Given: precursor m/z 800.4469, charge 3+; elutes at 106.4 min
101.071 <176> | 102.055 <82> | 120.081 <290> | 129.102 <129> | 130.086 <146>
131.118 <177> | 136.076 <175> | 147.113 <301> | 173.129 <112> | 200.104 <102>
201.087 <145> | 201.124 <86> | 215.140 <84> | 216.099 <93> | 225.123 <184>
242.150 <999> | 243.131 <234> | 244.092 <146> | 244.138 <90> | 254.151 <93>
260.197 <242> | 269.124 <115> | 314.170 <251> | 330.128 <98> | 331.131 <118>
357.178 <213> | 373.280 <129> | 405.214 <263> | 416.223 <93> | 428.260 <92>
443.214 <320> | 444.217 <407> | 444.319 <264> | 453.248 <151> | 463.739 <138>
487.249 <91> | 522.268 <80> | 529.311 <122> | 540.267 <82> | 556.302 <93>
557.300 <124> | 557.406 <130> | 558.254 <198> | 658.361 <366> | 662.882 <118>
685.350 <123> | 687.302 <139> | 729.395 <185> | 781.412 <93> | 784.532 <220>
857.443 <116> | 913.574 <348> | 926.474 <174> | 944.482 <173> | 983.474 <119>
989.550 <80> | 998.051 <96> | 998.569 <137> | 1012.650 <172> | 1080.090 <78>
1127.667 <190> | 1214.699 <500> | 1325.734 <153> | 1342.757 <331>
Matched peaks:
| m/z | ion |
|---|---|
| 147.113 | y1+ |
| 260.197 | y2+ |
| 373.280 | y3+ |
| 444.319 | y4+ |
| 557.406 | y5+ |
| 784.532 | y7+ |
| 913.574 | y8+ |
| 1012.650 | y9+ |
| 1127.667 | y10+ |
| 1214.699 | y11+ |
| 1342.757 | y12+ |
| 998.051 | y19++ |
| 242.150 | b2+ |
| 405.214 | b3+ |
| 658.361 | b6+ |
| 729.395 | b7+ |
| 857.443 | b8+ |
| 944.482 | b9+ |
| 129.102 | y1-H2O+ |
| 130.086 | y1-NH3+ |
| 1325.734 | y12-NH3+ |
| 662.882 | y12-H2O++ |
| 989.550 | y19-NH3++ |
| 225.123 | b2-NH3+ |
| 926.474 | b9-H2O+ |
| 173.129 | int SI-CO |
| 200.104 | int AQ |
| 201.124 | int SI |
| 216.099 | int QS |
| 244.092 | int EN |
| 254.151 | int PGV |
| 357.178 | int ENL |
| 453.248 | int PGVAQ |
| 101.071 | immonium Q |
| 102.055 | immonium E |
| 136.076 | immonium Y |
Candidate sequences:
- IQYPGVAQSIQSDVENLLALLK, almost certain
PTMs: none
Chemical formula: C108H179N27O34
Monoisotopic mass: 2398.3108 Da
Error: +3.4 ppm
Matched intensity: 64%
Backbone bonds with an ion: 17 of 21
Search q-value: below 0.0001
Taxon: Mus musculus
Measured neutral mass: 2398.319 Da

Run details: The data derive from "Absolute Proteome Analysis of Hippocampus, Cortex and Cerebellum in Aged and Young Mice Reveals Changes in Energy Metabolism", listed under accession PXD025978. The sample was taken from Mus musculus. Experimental condition: strain: C57BL/10J; extract: SDS lysate, MED FASP LysC and trypsin digest. The protease here was trypsin. Fragment spectra were generated by HCD and measured on Q Exactive HF.